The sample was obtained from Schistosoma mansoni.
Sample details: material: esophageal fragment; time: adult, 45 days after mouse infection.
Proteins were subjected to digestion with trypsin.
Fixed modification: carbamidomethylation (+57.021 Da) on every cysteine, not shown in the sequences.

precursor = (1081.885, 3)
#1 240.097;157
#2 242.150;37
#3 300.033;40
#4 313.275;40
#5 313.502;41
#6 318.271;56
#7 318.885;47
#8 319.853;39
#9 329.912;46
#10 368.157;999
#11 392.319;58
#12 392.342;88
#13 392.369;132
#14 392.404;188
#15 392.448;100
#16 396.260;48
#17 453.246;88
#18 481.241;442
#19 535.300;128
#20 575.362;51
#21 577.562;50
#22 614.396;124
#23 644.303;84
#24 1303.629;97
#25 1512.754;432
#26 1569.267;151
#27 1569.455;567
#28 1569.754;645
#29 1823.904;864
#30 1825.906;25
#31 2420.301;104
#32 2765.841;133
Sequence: [Gln->pyro-Glu]-QQQLYEIGNLLHPDVPISNNEEDNLVIR (0.90)
Share of listed intensity explained: 53%; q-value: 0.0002
Peak annotations:
614.40 y5
1512.75 y13
1823.90 y16
240.10 b2
368.16 b3
481.24 b4
644.30 b5
453.25 a4
242.15 int QL